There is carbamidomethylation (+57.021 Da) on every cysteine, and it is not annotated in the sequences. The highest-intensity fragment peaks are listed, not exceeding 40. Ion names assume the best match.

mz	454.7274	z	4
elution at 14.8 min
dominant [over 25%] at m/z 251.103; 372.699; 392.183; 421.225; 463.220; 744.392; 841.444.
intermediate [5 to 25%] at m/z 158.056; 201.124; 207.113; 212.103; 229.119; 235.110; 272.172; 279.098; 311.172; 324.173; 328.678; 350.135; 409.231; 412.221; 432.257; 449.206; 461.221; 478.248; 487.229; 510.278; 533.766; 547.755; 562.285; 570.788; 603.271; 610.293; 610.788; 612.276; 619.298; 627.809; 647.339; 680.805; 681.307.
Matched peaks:
- y2+, 272.17
- y3+, 409.23
- y4+, 510.28
- y5+, 647.34
- y5++, 324.17
- y6+, 744.39
- y6++, 372.70
- y7+, 841.44
- y7++, 421.23
- y8++, 478.25
- y10++, 570.79
- y11++, 627.81
- b2+, 229.12
- b3+, 392.18
- b4+, 463.22
- b5+, 562.29
- y7-H2O++, 412.22
- y9-NH3++, 533.77
- y11-NH3++, 619.30
- a2+, 201.12
- internal YA-CO, 207.11
- internal NP, 212.10
- internal YA, 235.11
- internal DY-CO, 251.10
- internal DY, 279.10
- internal DYA, 350.14
- internal DYAV, 449.21
Rank 1: IDYAVNGQNPPHTHPR (0.60) / IDYGINGQNPPHTHPR (0.40)
Different peptides fit this precursor.
Neutral mass: 1814.880 Da

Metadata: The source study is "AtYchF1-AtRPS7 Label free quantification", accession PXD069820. The biological source of the sample is Arabidopsis thaliana. Conditions of this sample: material: whole seedlings; time: 11 days old. Proteolysis was carried out with trypsin. How were the spectra acquired? On Orbitrap Fusion Lumos, using HCD.